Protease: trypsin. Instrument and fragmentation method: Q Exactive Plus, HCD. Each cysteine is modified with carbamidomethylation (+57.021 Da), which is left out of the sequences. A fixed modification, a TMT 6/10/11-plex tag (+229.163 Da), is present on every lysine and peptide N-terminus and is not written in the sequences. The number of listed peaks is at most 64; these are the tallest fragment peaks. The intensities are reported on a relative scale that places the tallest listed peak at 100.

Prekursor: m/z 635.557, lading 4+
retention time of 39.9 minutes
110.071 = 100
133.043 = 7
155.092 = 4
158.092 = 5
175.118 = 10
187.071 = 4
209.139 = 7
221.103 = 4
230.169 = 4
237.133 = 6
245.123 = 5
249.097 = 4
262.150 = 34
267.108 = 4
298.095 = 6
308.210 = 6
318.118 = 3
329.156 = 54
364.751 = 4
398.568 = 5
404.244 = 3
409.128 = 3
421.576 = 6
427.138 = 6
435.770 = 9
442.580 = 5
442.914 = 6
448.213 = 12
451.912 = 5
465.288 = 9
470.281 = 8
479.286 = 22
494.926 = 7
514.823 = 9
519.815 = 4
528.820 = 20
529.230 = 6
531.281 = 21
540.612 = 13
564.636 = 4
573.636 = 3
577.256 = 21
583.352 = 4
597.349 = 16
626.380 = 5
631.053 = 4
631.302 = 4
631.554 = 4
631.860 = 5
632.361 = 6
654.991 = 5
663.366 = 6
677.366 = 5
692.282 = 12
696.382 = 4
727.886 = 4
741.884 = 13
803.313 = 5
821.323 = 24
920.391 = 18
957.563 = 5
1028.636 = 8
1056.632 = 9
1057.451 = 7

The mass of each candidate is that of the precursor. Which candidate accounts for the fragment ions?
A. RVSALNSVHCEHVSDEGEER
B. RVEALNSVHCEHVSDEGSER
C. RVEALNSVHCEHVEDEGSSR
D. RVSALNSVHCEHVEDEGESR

Answer: D, RVSALNSVHCEHVEDEGESR. The matched b and y ions number 18 for A, 5 for B, 2 for C and 23 for D.

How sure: secure
Peaks accounted for: 110.071: Imm-H | 133.043: Imm-C(cam) | 158.092: y1-NH3 | 175.118: y1 | 187.071: int EG | 209.139: int VH-CO | 230.169: cleaved tag | 237.133: int VH | 245.123: y2-NH3 | 249.097: int EH-H2O | 262.150: y2 | 267.108: int EH | 298.095: int HC | 398.568: b9+++ | 409.128: int HCE-H2O | 427.138: int HCE | 435.770: b6++ | 448.213: y4 | 451.912: b10+++ | 470.281: b7-H2O++ | 479.286: b7++ | 494.926: b11+++ | 519.815: b8-H2O++ | 528.820: b8++ | 529.230: y9++ | 540.612: b12+++ | 573.636: b13+++ | 577.256: y5 | 597.349: b9++ | 626.380: b4-NH3 | 631.053: p-H2O++++ | 631.302: p-NH3++++ | 631.554: p-NH3++++ M+1 | 654.991: b15+++ | 677.366: b10++ | 692.282: y6 | 741.884: b11++ | 803.313: y7-H2O | 821.323: y7 | 920.391: y8 | 957.563: b7 | 1028.636: a8 | 1056.632: b8 | 1057.451: y9